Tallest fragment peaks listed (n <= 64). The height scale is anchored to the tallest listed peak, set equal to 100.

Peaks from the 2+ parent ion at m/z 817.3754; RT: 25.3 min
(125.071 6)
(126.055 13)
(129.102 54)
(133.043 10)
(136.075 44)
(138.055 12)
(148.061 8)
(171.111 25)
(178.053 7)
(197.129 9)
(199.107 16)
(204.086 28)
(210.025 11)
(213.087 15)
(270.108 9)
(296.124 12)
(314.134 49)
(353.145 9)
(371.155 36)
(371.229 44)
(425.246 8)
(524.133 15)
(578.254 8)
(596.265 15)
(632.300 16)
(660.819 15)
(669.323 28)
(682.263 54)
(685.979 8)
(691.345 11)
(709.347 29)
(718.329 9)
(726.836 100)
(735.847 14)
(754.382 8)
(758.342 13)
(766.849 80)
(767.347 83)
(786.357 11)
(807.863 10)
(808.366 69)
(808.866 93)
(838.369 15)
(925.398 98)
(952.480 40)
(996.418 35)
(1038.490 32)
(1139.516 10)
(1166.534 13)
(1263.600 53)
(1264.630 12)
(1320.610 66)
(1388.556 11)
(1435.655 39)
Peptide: TPDGPQISRPSSNDY (99%)
Mods: none
Elemental formula: C68H104N20O27
Theoretical neutral mass: 1632.7380 Da
Mass error: -1.1 ppm
Intensity explained: 78%
Bonds covered: 11 of 14
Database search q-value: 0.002
Order taken from the database: P10-N13
Assigned peaks:
682.263 y6
838.369 y7
925.398 y8
1038.490 y9
1166.534 y10
1263.600 y11
632.300 y11(2+)
1320.610 y12
660.819 y12(2+)
1435.655 y13
718.329 y13(2+)
766.849 y14(2+)
199.107 b2
314.134 b3
371.155 b4
596.265 b6
709.347 b7
952.480 b9
669.323 b13(2+)
726.836 b14(2+)
758.342 y14-NH3(2+)
296.124 b3-H2O
353.145 b4-H2O
578.254 b6-H2O
691.345 b7-H2O
171.111 a2
808.366 precursor-H2O(2+)
808.866 precursor-NH3(2+)
213.087 PD internal
270.108 PDG internal
136.075 immonium Y
767.347 y14(2+)+i

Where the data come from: Frag. method: HCD.